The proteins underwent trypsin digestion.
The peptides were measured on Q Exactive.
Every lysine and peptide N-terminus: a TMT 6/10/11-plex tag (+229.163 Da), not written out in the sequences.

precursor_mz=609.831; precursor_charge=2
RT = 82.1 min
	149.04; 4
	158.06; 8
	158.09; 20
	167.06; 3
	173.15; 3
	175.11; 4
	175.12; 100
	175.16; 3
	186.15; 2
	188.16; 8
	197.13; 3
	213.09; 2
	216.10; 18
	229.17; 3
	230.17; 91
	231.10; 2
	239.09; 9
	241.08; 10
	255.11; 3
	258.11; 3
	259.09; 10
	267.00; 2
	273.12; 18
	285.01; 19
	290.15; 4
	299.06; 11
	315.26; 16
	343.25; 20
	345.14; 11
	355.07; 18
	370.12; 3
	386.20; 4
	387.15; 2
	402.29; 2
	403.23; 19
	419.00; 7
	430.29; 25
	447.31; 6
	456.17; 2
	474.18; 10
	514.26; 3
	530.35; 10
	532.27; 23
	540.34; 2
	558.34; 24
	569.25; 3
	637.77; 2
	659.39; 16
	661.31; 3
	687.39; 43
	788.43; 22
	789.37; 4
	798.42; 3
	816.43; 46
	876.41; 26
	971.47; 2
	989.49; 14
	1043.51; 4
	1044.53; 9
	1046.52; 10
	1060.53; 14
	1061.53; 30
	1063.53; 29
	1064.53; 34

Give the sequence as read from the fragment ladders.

The 2+ precursor at m/z 609.831 corresponds to a neutral mass of 1217.647 Da.

y ions read from the C-terminal end; the starting point is water plus a proton (19.018):
y1 175.12: +156.10 = R
y2 290.15: +115.03 = D
y3 403.23: +113.08 = L/I
y4 532.27: +129.04 = E
y5 661.31: +129.04 = E
y6 789.37: +128.06 = Q
y7 876.41: +87.04 = S
From the last y ion up to MH+: 342.24 = L/I with the terminal +229.16

With a proton (1.007) as the starting point, the b ladder from the N-terminus reads:
b1 343.25: +342.24 = L/I with the terminal +229.16
b2 430.29: +87.04 = S
b3 558.34: +128.05 = Q
b4 687.39: +129.05 = E
b5 816.43: +129.04 = E
Beyond the last b ion, up to the whole peptide (MH+, less water): 384.21 = an unread stretch

The spectrum matches LSQEEIDR, whose calculated mass is 1217.645 Da. Telling L from I takes more than these masses.

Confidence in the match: 99%
Identified fragments:
m/z 175.12: y1
m/z 230.17: cleaved tag
m/z 816.43: b5
m/z 687.39: b4
m/z 876.41: y7
m/z 430.29: b2
m/z 558.34: b3
m/z 532.27: y4
m/z 788.43: a5
m/z 158.09: y1-NH3
m/z 343.25: b1
m/z 403.23: y3
m/z 273.12: y2-NH3
m/z 216.10: int(SQ)
m/z 659.39: a4
m/z 315.26: a1
m/z 345.14: int(SQE)
m/z 474.18: int(SQEE)
m/z 259.09: int(EE)
m/z 241.08: int(EE-H2O)
m/z 530.35: a3
m/z 789.37: y6
m/z 290.15: y2
m/z 386.20: y3-NH3
m/z 258.11: int(QE)
m/z 798.42: b5-H2O
m/z 661.31: y5
m/z 514.26: y4-H2O
m/z 387.15: int(QEE)
m/z 231.10: int(EE-CO)
m/z 540.34: b3-H2O
m/z 402.29: a2